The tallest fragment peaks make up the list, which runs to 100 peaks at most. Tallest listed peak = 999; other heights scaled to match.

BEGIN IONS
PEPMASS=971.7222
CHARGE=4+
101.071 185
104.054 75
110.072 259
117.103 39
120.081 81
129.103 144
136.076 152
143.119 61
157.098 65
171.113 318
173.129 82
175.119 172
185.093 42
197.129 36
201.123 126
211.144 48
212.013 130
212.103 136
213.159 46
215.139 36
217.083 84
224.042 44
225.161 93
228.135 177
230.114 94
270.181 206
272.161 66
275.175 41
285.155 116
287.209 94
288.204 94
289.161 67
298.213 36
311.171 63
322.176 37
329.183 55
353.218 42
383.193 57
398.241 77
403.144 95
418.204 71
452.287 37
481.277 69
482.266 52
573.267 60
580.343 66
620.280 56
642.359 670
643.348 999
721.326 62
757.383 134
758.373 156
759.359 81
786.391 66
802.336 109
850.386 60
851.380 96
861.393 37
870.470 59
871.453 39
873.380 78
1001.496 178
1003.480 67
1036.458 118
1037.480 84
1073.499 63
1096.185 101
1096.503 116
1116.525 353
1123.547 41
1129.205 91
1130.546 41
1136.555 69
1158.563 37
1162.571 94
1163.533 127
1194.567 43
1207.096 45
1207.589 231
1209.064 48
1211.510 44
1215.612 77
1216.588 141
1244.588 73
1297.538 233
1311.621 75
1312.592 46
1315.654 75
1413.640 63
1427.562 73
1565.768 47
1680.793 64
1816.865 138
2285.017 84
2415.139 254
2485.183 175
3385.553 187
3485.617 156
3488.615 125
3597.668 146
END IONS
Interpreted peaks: y1 +R 175.119 | y2 +I 288.204 | y5 +PEQ 642.359 | y6 +D 757.383 | y7 +L 870.470 | y8 +M 1001.496 | y9 +D 1116.525 | y10 +V 1215.612 | y15 1816.865 | y19²⁺ 1123.547 | y21²⁺ +PA 1207.589 | y22 +A 2485.183 | y23²⁺ +H 1311.621 | y29³⁺ 1096.185 | y30 +V 3385.553 | y30³⁺ 1129.205 | b2 +LG 171.113 | b3 +V 270.181 | b4 +Q 398.241 | y32-NH3 3597.668 | b5-H2O 481.277 | b5-NH3 482.266 | b6-H2O 580.343 | a2 143.119 | int(TVA) 272.161 | int(GVQ) 285.155 | int(VQT-H2O) 311.171 | int(VQT) 329.183 | immonium Q 101.071 | immonium M 104.054 | immonium H 110.072 | immonium Y 136.076
Suggested sequence: LGVQTVAVDSYEHAPAMQVAHN[+0.9840]SYVVDMLDPEQIR
Confidence: 40%
Precursor neutral mass: 3882.860 Da

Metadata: The biological material was derived from Bacillus subtilis subsp. subtilis str. 168. Experimental condition: strain: 168. The proteins underwent trypsin digestion. Instrument = Q Exactive.